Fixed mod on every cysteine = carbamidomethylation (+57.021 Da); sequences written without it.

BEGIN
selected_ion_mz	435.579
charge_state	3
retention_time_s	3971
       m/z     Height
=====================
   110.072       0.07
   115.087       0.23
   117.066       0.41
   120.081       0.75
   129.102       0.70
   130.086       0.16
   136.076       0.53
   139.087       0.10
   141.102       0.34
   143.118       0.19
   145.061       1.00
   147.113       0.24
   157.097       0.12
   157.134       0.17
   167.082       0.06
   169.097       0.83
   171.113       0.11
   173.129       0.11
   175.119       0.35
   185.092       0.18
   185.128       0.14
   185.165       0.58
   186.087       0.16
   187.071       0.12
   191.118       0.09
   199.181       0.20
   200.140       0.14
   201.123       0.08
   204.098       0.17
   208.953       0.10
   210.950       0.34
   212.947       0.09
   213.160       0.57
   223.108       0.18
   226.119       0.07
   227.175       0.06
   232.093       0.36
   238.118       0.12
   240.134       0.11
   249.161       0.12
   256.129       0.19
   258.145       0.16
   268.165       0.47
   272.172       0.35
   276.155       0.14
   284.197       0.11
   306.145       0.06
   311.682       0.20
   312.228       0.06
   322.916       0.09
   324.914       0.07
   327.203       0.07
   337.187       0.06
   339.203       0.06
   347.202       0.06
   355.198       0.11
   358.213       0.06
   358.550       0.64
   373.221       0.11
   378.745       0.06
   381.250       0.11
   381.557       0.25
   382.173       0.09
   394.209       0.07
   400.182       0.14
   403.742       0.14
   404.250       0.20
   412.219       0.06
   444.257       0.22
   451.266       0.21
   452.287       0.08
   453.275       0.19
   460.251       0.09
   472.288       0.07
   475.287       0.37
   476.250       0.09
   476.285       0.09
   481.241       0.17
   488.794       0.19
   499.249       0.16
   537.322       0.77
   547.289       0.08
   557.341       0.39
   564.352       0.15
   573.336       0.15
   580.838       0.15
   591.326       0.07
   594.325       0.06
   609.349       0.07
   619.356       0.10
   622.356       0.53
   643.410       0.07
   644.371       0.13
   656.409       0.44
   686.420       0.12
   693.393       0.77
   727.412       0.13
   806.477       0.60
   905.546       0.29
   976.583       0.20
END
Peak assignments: y1+ = 147.113, y2+ = 276.155, y3+ = 404.250, y4+ = 475.287, y5+ = 622.356, y5++ = 311.682, y6+ = 693.393, y6++ = 347.202, y7+ = 806.477, y7++ = 403.742, y8+ = 905.546, y8++ = 453.275, y9+ = 976.583, y9++ = 488.794, y10++ = 537.322, y10+++ = 358.550, y11++ = 580.838, y12++ = 609.349, b2+ = 145.061, b3+ = 232.093, b5+ = 400.182, b6+ = 499.249, y1-H2O+ = 129.102, y1-NH3+ = 130.086, y2-H2O+ = 258.145, b5-H2O+ = 382.173, b6-H2O+ = 481.241, b7-H2O+ = 594.325, a2+ = 117.066, a3+ = 204.098, internal SPA-H2O = 238.118, internal SPA = 256.129, internal PAV = 268.165, internal AVL = 284.197, internal SPAV = 355.198, internal PAVL = 381.250, internal PAVLA = 452.287, internal FAKE = 476.250, imm. F = 120.081
Rank 1: SGSPAVLAFAKEK
Confidence: confident, 99%
Other possibilities: none found
Theoretical neutral mass: 1303.7136 Da

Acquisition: Source organism: Homo sapiens. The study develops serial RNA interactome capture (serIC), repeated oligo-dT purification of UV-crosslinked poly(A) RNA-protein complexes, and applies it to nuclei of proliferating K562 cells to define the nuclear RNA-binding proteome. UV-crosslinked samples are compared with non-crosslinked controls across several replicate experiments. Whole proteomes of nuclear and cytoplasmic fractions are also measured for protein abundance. Recorded for this sample: strain: K562; material: nuclear fraction; extract: total protein; method: nanoLC-MS/MS Q Exactive Plus, data-dependent. Digestion was done with trypsin. Fragmentation was done with HCD.